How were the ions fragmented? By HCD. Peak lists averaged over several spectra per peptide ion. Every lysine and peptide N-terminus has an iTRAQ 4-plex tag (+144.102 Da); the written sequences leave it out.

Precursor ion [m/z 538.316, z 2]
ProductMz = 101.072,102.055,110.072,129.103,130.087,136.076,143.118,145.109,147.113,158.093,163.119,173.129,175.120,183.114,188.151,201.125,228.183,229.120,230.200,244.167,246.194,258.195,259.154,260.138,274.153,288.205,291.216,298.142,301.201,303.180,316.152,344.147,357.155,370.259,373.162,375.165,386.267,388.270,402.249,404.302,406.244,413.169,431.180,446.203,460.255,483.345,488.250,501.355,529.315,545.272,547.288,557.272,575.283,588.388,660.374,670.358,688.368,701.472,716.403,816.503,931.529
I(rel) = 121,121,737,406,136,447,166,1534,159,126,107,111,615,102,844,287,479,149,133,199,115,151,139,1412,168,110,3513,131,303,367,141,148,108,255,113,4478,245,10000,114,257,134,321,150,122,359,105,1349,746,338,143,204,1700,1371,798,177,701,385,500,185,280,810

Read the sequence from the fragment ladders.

At charge 2+, a precursor m/z of 538.316 gives a neutral mass of 1074.617 Da.

Reading from the C-terminal end, the y series starts at water plus a proton (19.018):
y1 291.216: +272.198 = K(+144.10)
y2 388.270: +97.054 = P
y3 501.355: +113.085 = L/I
y4 588.388: +87.033 = S
y5 701.472: +113.084 = L/I
y6 816.503: +115.031 = D
Beyond the last y ion, up to the whole peptide (MH+): 259.12 = D with the terminal +144.10

b fragments, read from the N-terminus, starting with one proton (1.007):
b1 260.138: +259.131 = D with the terminal +144.10
b2 375.165: +115.027 = D
b3 488.250: +113.085 = L/I
b4 575.283: +87.033 = S
b5 688.368: +113.085 = L/I
What remains between the final b ion and the whole peptide (MH+, less water)? 369.25 = a gap that fits K(+144.10) + P (order open)

DDLSIPK matches; calculated mass 1074.616 Da. The steps do not tell L from I, so the letters chosen there are not shown by the ladders.

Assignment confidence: 0.99
Assignments:
whole tag	145.109
int LS-CO	173.129
int LS-H2O	183.114
int LS	201.125
int DL	229.120
b1	260.138
y1	291.216
int DLS-H2O	298.142
int DLS	316.152
b2-H2O	357.155
y2-H2O	370.259
b2	375.165
y2	388.270
a3	460.255
y3-H2O	483.345
b3	488.250
y3	501.355
parent-H2O++	529.315
a4	547.288
b4-H2O	557.272
b4	575.283
y4	588.388
a5	660.374
b5-H2O	670.358
b5	688.368
y5	701.472
y6	816.503